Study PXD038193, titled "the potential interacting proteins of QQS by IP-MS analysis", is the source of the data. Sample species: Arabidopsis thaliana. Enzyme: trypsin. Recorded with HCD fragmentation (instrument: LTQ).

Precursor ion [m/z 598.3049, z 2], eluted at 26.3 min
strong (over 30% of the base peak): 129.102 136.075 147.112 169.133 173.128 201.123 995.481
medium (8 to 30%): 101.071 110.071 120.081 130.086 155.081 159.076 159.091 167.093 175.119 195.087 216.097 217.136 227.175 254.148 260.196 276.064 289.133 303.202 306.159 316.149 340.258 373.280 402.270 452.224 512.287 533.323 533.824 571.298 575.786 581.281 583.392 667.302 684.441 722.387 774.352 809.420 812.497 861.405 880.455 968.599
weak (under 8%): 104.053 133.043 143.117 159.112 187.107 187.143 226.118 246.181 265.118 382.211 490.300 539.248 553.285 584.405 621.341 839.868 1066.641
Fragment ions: 175.119 y1+, 490.300 y4+, 621.341 y5+, 722.387 y6+, 809.420 y7+, 880.455 y8+, 995.481 y9+, 201.123 b2+, 316.149 b3+, 173.128 a2+, 104.053 imm(M)
Putative IDs: {"SLDASTMTTLR": 0.99}
Formula: C48H86N14O19S
Matched intensity: 27%
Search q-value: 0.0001
Neutral mass: 1194.595 Da
Order not fixed by the main ion series: S1-L2, T8-L10